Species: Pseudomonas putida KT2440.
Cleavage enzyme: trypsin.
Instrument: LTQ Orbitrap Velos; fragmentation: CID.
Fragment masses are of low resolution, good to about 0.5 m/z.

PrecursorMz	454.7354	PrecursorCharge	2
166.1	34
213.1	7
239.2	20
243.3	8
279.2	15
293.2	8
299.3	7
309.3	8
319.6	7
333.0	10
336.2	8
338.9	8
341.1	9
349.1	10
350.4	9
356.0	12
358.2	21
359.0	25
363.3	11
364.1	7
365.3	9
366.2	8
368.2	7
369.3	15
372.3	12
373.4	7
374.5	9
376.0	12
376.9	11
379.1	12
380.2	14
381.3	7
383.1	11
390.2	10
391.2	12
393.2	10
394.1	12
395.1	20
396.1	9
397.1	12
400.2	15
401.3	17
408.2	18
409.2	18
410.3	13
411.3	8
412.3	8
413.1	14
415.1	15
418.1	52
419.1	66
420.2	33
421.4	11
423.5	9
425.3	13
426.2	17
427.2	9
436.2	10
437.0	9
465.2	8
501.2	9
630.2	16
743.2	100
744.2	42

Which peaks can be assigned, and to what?
- y1, 166.1
- y2, 279.2
- y3, 408.2
- y7++, 426.2
- b5, 501.2
- b6, 630.2
- b7, 743.2
- y3-H2O, 390.2
- b4 or b7++, 372.3
- b7 M+1, 744.2

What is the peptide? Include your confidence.
GKSVEEIF (95%)

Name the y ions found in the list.
y1, y2, y3 and y7.